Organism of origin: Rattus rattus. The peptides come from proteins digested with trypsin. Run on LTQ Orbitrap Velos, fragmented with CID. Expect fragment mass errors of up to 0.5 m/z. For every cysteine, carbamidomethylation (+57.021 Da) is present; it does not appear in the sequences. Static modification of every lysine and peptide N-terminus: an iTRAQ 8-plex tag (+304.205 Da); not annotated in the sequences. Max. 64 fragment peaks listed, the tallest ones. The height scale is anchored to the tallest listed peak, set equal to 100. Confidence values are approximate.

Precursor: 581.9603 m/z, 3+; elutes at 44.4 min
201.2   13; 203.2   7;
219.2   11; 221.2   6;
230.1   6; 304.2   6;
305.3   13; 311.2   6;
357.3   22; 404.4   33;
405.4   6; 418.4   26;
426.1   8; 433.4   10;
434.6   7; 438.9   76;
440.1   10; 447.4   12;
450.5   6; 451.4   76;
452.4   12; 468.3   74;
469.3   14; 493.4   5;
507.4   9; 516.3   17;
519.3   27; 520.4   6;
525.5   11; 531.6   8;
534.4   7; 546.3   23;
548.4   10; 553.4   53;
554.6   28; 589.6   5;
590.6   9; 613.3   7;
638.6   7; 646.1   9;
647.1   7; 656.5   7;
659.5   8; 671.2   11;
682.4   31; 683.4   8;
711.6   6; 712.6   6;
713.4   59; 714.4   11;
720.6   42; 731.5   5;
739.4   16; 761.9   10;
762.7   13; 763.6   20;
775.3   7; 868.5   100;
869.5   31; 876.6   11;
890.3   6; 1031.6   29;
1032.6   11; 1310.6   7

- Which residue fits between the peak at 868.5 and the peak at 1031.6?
  The gap equals 163.1 and corresponds to tyrosine (Y), which has a residue mass of 163.1.

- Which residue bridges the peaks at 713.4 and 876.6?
  For a gap of 163.2, the match is tyrosine (Y), with residue mass 163.1.

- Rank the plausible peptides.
  VDYGEYM(ox)DK
Estimated probability: 0.99
Close rivals: -

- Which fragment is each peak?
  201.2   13 ?; 203.2   7 ?;
219.2   11 ?; 221.2   6 ?;
230.1   6 ?; 304.2   6 ?;
305.3   13 ?; 311.2   6 ?;
357.3   22 y3++; 404.4   33 b1+;
405.4   6 b1+ M+1; 418.4   26 ?;
426.1   8 ?; 433.4   10 y1-H2O+;
434.6   7 ?; 438.9   76 y4++;
440.1   10 ?; 447.4   12 ?;
450.5   6 ?; 451.4   76 y1+;
452.4   12 y1+ M+1; 468.3   74 ?;
469.3   14 ?; 493.4   5 ?;
507.4   9 b6-H2O++; 516.3   17 b6++;
519.3   27 b2+; 520.4   6 b2+ M+1;
525.5   11 ?; 531.6   8 ?;
534.4   7 ?; 546.3   23 ?;
548.4   10 y2-H2O+; 553.4   53 ?;
554.6   28 ?; 589.6   5 ?;
590.6   9 ?; 613.3   7 y7++;
638.6   7 ?; 646.1   9 ?;
647.1   7 ?; 656.5   7 ?;
659.5   8 ?; 671.2   11 y8++;
682.4   31 b3+; 683.4   8 b3+ M+1;
711.6   6 ?; 712.6   6 ?;
713.4   59 y3+; 714.4   11 y3+ M+1;
720.6   42 ?; 731.5   5 ?;
739.4   16 b4+; 761.9   10 ?;
762.7   13 ?; 763.6   20 ?;
775.3   7 ?; 868.5   100 b5+;
869.5   31 b5+ M+1; 876.6   11 y4+;
890.3   6 ?; 1031.6   29 b6+;
1032.6   11 b6+ M+1; 1310.6   7 ?

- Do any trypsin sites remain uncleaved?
  None were missed.